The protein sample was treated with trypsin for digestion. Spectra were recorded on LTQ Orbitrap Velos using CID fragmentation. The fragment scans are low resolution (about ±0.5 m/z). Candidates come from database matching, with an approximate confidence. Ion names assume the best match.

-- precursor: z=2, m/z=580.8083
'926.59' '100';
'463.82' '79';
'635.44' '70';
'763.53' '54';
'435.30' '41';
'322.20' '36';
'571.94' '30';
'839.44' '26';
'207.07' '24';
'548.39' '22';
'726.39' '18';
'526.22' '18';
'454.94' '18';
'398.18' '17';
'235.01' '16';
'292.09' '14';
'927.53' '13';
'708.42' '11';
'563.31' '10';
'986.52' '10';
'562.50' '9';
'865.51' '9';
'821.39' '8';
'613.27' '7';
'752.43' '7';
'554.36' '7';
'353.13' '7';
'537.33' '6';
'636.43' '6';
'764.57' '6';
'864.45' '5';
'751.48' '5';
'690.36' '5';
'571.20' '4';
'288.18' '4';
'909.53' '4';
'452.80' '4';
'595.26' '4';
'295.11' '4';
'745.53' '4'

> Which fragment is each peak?
322.20 = y2 | 435.30 = y3 | 548.39 = y4 | 635.44 = y5 | 763.53 = y6 | 926.59 = y7 | 463.82 = y7²⁺ | 537.33 = y8²⁺ | 235.01 = b2 | 398.18 = b3 | 526.22 = b4 | 613.27 = b5 | 726.39 = b6 | 839.44 = b7 | 986.52 = b8 | 745.53 = y6-H2O | 909.53 = y7-NH3 | 454.94 = y7-H2O²⁺ | 595.26 = b5-H2O | 708.42 = b6-H2O | 821.39 = b7-H2O | 207.07 = a2 | 571.94 = prec-H2O²⁺ | 636.43 = y5 isotope | 764.57 = y6 isotope | 927.53 = y7 isotope

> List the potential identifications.
SFYQSLIFR (confident, 99%)

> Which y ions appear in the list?
y2, y3, y4, y5, y6, y7 and y8.

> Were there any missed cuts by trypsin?
None present.